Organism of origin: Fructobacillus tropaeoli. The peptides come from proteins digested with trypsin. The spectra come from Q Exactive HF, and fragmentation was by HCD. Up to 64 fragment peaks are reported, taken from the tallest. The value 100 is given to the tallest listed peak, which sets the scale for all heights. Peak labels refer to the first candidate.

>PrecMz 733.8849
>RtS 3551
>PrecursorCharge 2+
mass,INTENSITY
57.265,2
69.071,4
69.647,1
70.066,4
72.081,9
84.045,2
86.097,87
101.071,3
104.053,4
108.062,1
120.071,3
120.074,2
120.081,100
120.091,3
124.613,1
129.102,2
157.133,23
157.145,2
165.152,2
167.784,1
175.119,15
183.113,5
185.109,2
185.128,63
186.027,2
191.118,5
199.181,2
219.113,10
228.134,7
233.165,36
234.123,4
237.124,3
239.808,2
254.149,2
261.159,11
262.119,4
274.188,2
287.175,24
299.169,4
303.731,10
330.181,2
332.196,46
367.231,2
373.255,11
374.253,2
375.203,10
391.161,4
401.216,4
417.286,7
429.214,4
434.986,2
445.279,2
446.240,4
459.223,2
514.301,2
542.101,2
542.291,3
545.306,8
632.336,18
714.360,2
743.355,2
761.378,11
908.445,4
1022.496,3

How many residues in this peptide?
A total of 13 residues.

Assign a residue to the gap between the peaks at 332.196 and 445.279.
The gap comes to 113.083. The residue that fits is leucine or isoleucine (L/I), residue mass 113.084.

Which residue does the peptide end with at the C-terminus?
R (arginine).

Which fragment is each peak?
ion	m/z
imm(V)	72.081
imm(E-H2O)	84.045
imm(L/I)	86.097
imm(F)	120.081
a2	157.133
y1	175.119
b2	185.128
internal-AF-CO	191.118
internal-AF	219.113
internal-IN	228.134
internal-FI-CO	233.165
internal-NF-CO	234.123
internal-FI	261.159
internal-NF	262.119
y2	274.188
b3	332.196
y3	373.255
internal-FIN	375.203
internal-NFE	391.161
a4	417.286
b4	445.279
internal-AFIN	446.240
b5-NH3	542.291
y5	545.306
y6	632.336
y7	761.378
y8	908.445
y9	1022.496

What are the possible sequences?
IAFINFESGDVVR - 0.99